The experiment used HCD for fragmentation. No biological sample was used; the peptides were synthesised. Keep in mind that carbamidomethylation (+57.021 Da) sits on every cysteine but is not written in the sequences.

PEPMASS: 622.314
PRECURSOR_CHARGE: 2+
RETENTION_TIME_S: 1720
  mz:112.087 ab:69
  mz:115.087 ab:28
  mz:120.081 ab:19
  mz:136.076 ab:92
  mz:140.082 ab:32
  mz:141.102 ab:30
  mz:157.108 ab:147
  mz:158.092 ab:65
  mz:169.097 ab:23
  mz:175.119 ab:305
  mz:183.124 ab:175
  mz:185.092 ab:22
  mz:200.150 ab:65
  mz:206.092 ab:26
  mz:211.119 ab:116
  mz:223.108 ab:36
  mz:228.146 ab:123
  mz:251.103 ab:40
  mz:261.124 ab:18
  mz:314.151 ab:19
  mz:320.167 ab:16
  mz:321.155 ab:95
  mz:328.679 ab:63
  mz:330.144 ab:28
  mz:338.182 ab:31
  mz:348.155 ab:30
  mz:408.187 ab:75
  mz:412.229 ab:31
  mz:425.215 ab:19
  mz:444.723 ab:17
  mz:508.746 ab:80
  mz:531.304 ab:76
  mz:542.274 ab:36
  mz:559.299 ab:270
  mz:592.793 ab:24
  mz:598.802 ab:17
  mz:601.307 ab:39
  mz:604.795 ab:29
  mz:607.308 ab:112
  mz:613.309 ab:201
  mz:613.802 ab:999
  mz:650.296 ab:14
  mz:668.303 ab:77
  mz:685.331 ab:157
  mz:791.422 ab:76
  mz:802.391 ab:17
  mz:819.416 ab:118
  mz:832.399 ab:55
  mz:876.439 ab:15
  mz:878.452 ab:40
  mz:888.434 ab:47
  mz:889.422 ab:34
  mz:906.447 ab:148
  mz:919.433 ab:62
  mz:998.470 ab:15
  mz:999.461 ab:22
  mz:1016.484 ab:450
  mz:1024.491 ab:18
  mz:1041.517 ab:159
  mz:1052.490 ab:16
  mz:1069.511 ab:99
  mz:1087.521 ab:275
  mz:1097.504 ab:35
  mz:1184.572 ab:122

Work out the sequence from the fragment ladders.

The precursor at m/z 622.314 with charge 2+ has a neutral mass of 1242.613 Da.

y series | from C-terminus | start H2O + H+ (19.018):
y1 175.119: +156.101 = R
y2 338.182: +163.063 = Y
y3 425.215: +87.033 = S
y5 685.331: +260.116 = a mass that would fit L/I + M(+15.99), or P + Y
y6 832.399: +147.068 = F
y7 919.433: +87.034 = S
y8 1016.484: +97.051 = P
y9 1087.521: +71.037 = A
Last y -> MH+ (whole peptide): 156.10 = R

b series read N-terminus first; origin at a proton (1.007):
b2 228.146: +227.139 = a mass that would fit A + R, or L/I + N, or Q + V
b4 412.229: +184.083 = a mass that would fit P + S
b5 559.299: +147.070 = F
b7 819.416: +260.117 = a mass that would fit L/I + M(+15.99), or P + Y
b8 906.447: +87.031 = S
b9 1069.511: +163.064 = Y
The whole peptide (MH+ - H2O) lies 156.10 above the last b ion, matching R

From these steps alone: RAPSF<gap 260.117>SYR.

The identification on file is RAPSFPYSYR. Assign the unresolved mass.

- PY: calculated 260.116, observed 260.117
Calculated mass 1242.615 Da; observed 1242.613 Da.

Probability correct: 99%
Fragment matches:
imm(R-NH3)	112.087
imm(F)	120.081
imm(Y)	136.076
internal AP-CO	141.102
y1-H2O	157.108
y1-NH3	158.092
internal AP	169.097
y1	175.119
internal PS	185.092
a2	200.150
b2-NH3	211.119
internal YS-CO	223.108
b2	228.146
internal YS	251.103
internal PY	261.124
b6-NH3^2	320.167
y2-NH3	321.155
b6^2	328.679
internal PYS-H2O	330.144
y2	338.182
internal PYS	348.155
y3-NH3	408.187
b4	412.229
y3	425.215
b8-H2O^2	444.723
y8^2	508.746
a5	531.304
b5-NH3	542.274
b5	559.299
parent-H2O^2	613.309
parent-NH3^2	613.802
y5-NH3	668.303
y5	685.331
a7	791.422
b7-NH3	802.391
b7	819.416
y6	832.399
a8	878.452
b8-H2O	888.434
b8-NH3	889.422
b8	906.447
y7	919.433
y8-H2O	998.470
y8-NH3	999.461
y8	1016.484
a9	1041.517
b9-NH3	1052.490
b9	1069.511
y9	1087.521